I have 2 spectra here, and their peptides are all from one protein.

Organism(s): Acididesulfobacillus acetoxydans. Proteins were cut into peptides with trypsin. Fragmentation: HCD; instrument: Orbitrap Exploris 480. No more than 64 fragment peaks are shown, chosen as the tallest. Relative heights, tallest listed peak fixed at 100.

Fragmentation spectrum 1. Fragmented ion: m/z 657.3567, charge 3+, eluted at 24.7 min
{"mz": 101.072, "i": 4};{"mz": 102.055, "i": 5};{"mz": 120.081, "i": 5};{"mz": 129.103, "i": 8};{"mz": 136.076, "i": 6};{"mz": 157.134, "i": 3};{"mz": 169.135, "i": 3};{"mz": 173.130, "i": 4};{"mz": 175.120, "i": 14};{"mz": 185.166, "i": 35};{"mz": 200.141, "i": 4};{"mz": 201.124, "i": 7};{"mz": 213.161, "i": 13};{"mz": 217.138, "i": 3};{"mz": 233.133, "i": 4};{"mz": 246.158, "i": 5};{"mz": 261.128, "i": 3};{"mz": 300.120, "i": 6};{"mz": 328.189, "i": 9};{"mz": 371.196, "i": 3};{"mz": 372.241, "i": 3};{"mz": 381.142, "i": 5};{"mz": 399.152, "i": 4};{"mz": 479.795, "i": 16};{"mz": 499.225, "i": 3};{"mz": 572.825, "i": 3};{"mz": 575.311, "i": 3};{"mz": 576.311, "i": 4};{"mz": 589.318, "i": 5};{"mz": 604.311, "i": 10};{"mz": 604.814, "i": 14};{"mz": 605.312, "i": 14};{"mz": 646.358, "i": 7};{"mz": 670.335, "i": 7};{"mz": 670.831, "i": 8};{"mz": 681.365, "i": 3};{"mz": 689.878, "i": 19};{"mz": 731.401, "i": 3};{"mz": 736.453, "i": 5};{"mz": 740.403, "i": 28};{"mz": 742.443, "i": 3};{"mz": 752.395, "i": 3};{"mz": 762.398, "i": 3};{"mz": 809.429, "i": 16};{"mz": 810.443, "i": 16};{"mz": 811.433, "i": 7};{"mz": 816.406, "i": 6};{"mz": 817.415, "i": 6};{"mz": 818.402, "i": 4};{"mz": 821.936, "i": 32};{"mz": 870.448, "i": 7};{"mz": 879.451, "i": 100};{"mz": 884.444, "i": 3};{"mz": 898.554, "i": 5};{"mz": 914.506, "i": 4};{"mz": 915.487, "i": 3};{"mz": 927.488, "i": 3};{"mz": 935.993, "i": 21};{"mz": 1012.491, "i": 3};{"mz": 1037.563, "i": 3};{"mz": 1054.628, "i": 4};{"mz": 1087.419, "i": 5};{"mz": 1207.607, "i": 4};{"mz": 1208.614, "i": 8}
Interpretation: VLDYTSFADGREVLTKR [confident, 99%]
What each peak is: imm. E at 102.055, imm. F at 120.081, imm. Y at 136.076, y1 at 175.120, a2 at 185.166, b2 at 213.161, b3 at 328.189, y8^2 at 479.795, internal YTSF at 499.225, y10^2 at 572.825, y11^2 at 646.358, y12-17^2 at 681.365, y12^2 at 689.878, y13-18^2 at 731.401, y13^2 at 740.403, y14^2 at 821.936, y15-18^2 at 870.448, y15^2 at 879.451, y16-17^2 at 927.488, y16^2 at 935.993

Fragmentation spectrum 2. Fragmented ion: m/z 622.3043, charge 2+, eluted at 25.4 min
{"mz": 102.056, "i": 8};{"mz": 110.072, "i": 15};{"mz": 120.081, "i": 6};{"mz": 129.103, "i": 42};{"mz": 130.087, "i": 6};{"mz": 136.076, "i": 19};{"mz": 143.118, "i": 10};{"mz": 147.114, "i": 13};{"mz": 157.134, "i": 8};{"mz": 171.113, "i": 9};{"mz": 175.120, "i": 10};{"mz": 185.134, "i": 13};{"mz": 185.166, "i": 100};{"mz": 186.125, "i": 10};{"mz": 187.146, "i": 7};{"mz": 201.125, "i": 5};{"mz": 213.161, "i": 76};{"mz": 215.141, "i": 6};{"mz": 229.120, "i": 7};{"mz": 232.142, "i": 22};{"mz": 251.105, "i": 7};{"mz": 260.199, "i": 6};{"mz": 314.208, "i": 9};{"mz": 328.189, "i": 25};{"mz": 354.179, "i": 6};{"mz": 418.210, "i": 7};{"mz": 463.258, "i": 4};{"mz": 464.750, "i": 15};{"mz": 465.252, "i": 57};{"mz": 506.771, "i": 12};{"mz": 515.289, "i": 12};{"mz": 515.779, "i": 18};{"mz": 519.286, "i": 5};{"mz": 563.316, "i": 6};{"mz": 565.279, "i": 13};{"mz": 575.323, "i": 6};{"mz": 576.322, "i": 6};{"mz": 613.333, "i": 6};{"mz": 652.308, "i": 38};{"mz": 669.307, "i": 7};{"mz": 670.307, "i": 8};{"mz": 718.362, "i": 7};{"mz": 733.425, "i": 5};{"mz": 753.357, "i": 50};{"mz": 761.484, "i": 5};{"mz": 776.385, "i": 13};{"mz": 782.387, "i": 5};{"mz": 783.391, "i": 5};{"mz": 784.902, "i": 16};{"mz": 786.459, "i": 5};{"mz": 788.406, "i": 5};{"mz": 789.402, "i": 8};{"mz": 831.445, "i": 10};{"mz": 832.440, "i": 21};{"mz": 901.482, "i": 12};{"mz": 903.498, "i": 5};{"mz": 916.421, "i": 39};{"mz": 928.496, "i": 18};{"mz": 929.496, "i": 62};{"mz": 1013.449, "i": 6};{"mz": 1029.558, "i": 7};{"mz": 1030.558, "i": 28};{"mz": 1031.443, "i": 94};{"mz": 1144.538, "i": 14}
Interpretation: VLDYTSFADGR [confident, 99%]
What each peak is: imm. F at 120.081, imm. Y at 136.076, y1 at 175.120, a2 at 185.166, internal LD-28 at 201.125, b2 at 213.161, internal LD at 229.120, y2 at 232.142, b3 at 328.189, y4 at 418.210, y5 at 565.279, y6 at 652.308, y7 at 753.357, y8 at 916.421, y9 at 1031.443, y10 at 1144.538
Another precursor seems to contribute: VLTPGAQWEIK, charge 2, m/z 621.35; its peaks: y1 at 147.114, y2 at 260.199, b3 at 314.208, y4 at 575.323, y7 at 831.445, y8 at 928.496

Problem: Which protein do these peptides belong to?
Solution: Mannose-1-phosphate guanylyltransferase (DEACI_0186, A0A8S0X2X1).

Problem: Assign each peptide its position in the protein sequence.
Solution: VLDYTSFADGR (368-378), VLDYTSFADGREVLTKR (368-384).

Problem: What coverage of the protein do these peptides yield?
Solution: Residues covered: 17; residues in the protein: 477; coverage: 4%.